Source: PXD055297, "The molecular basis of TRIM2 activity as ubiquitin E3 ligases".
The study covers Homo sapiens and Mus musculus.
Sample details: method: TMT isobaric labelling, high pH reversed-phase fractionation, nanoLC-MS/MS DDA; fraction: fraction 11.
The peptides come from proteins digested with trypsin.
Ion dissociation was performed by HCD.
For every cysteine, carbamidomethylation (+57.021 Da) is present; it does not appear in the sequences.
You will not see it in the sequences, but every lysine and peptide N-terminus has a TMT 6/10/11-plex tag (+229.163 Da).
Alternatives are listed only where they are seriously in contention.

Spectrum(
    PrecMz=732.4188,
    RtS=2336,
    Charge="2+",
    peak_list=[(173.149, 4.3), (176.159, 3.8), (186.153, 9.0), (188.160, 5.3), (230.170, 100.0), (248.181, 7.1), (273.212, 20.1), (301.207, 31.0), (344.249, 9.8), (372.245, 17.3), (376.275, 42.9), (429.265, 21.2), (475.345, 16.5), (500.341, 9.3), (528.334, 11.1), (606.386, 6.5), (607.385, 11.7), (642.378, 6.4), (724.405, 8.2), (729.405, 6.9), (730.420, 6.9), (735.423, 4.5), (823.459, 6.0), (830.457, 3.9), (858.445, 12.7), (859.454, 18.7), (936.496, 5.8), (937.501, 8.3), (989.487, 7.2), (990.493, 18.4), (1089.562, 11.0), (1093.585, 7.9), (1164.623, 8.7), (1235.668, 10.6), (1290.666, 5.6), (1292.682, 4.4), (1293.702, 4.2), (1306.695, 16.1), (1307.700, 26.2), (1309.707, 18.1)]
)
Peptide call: AAGVNSEMVK
ID confidence: 99%
Modifications: only the fixed ones; Calculated monoisotopic mass: 1462.8219 Da; Mass error: +0.8 ppm; Share of listed intensity explained: 60%; Backbone bonds with an ion: 9 of 9; Protein's organism: Homo sapiens; Termini: one end was not made by the enzyme
Ions assigned:
- tag ion, 230.170
- y1, 376.275
- b1, 301.207
- b3, 429.265
- a1, 273.212
- b2, 372.245
- y2, 475.345
- b7, 858.445
- b4, 528.334
- a2, 344.249
- a4, 500.341
- b8, 989.487
- b6, 729.405
- y3, 606.386
- b5, 642.378
- y6, 936.496
- y4, 735.423
- a7, 830.457